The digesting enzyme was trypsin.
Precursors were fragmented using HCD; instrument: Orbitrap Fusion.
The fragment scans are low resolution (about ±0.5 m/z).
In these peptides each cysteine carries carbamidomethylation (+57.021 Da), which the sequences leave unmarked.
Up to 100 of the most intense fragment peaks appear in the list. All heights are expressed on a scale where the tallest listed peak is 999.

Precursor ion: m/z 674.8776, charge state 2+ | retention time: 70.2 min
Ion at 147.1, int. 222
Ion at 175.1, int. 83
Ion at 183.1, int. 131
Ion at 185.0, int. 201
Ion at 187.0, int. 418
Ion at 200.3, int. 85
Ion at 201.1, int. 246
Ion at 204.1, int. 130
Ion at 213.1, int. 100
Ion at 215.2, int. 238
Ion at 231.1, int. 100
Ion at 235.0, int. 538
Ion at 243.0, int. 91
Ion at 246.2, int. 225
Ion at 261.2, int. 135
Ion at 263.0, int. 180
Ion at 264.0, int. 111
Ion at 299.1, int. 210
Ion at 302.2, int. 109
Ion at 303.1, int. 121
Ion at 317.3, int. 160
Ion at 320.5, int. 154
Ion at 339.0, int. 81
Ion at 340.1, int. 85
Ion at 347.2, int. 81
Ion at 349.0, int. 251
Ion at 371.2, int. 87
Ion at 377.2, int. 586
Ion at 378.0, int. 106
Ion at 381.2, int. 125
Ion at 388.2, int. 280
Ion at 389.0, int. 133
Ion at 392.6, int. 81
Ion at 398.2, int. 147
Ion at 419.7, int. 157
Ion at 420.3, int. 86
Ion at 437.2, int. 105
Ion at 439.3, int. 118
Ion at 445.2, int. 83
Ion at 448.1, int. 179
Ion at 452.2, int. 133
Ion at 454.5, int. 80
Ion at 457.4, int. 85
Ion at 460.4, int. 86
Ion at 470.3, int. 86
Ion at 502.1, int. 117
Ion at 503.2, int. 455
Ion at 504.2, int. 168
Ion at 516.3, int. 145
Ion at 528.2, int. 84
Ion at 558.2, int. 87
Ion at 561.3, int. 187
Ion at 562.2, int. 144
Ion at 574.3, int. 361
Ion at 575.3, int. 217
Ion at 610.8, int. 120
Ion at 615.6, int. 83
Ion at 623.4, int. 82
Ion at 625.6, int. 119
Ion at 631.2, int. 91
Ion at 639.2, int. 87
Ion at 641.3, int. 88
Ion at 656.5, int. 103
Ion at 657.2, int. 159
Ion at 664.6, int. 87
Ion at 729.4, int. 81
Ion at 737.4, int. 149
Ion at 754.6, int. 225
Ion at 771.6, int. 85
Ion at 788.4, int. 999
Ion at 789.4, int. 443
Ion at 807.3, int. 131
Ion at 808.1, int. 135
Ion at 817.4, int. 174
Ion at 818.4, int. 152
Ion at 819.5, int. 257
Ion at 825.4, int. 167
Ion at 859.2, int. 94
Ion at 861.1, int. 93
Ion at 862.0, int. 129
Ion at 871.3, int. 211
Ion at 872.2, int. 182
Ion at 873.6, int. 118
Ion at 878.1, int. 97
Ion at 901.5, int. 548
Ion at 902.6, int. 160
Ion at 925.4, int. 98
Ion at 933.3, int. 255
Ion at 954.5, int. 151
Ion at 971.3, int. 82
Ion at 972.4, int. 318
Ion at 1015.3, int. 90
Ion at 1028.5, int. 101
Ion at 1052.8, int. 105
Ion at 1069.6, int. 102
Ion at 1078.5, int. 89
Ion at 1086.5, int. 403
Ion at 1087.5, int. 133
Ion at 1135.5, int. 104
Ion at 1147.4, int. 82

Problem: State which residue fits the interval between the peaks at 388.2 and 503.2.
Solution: The difference is 115.0, which corresponds to aspartate (D), residue mass 115.0.

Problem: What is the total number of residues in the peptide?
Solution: 13 amino acid residues.

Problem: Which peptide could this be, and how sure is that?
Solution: VYNALLTADALGK
Conf.: 0.99

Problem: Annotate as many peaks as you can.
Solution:
y1	147.1
y2	204.1
y4	388.2
y5	503.2
y6	574.3
y8	788.4
y9	901.5
y10	972.4
y11	1086.5
b2	263.0
b3	377.2
b4	448.1
b5	561.3
y2-17	187.0
y4-17	371.2
y10-18	954.5
a2	235.0
b3 13C	378.0
y5 13C	504.2
y8 13C	789.4
y9 13C	902.6
y11 13C	1087.5